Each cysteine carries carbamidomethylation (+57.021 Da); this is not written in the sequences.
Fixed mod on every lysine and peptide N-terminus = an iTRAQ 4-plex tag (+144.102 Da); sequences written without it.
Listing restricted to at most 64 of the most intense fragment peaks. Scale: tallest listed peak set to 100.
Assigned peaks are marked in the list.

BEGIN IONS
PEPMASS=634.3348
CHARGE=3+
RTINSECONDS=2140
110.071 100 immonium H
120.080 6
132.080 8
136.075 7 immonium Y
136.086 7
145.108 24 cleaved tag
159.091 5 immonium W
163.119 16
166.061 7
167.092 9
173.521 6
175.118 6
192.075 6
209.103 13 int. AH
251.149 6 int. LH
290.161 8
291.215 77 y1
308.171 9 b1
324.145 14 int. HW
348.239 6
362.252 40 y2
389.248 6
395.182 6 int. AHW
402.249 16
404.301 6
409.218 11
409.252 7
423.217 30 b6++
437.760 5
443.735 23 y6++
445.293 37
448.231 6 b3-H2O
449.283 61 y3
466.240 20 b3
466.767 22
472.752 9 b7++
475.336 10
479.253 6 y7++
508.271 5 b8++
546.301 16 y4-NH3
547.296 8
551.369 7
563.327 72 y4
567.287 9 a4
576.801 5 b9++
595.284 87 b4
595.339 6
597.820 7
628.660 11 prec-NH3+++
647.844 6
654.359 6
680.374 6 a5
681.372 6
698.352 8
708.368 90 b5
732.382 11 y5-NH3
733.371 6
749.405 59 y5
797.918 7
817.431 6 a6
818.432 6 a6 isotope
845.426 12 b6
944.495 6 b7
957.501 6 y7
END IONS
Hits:
* YSAELHVAHWNSAK 99%
Calculated mass: 1899.9835 Da; Mass error: -0.5 ppm; Backbone bonds with an ion: 12 of 13; Protein match: Carbonic anhydrase 1 (CA1, P00915); Position in protein: 115-128; Species: Homo sapiens; Measured neutral mass: 1899.983 Da

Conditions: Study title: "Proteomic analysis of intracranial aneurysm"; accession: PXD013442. The sample is from Homo sapiens. Sample details: material: brain vessel tissue; groups in itraq mix: control and three intracranial aneurysm subgroups (pooled). Digest: trypsin. Instrument used: LTQ Orbitrap. Fragmentation used: HCD.